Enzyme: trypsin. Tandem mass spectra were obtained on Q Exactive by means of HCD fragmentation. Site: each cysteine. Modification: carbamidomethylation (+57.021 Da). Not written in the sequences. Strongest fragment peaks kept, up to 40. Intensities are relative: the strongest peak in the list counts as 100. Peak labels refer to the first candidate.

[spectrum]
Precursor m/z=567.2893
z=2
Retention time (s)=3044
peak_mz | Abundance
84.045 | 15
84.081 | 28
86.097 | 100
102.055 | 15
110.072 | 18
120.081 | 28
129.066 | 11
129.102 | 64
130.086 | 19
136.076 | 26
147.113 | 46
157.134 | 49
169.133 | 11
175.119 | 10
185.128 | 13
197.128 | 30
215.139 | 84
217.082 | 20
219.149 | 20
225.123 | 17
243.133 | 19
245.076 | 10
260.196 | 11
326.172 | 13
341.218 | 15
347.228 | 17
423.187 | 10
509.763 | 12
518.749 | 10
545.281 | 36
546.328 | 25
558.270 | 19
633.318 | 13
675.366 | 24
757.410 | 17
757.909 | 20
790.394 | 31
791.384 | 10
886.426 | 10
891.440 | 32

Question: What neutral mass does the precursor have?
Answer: Result 1132.564 Da; calc: (m/z − 1.00728) × 2.

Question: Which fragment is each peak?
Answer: 147.11 y1, 347.23 y3, 546.33 y5, 675.37 y6, 790.39 y7, 891.44 y8, 243.13 b2, 129.10 y1-H2O, 130.09 y1-NH3, 225.12 b2-H2O, 326.17 b3-H2O, 102.06 a1, 215.14 a2, 217.08 internal-TD, 245.08 internal-DE, 84.05 imm. E-H2O, 84.08 imm. K-NH3, 86.10 imm. L/I

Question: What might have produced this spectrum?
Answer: ELTDEAQTVK
Chance of being right: 99%
Could also be: none

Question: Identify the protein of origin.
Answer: NSFL1 cofactor p47 (NEMVEDRAFT_v1g113586, A7SCW2), residues 374 to 383.

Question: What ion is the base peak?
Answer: The identity of the m/z 86.097 peak is imm. L/I: the immonium ion of leucine or isoleucine.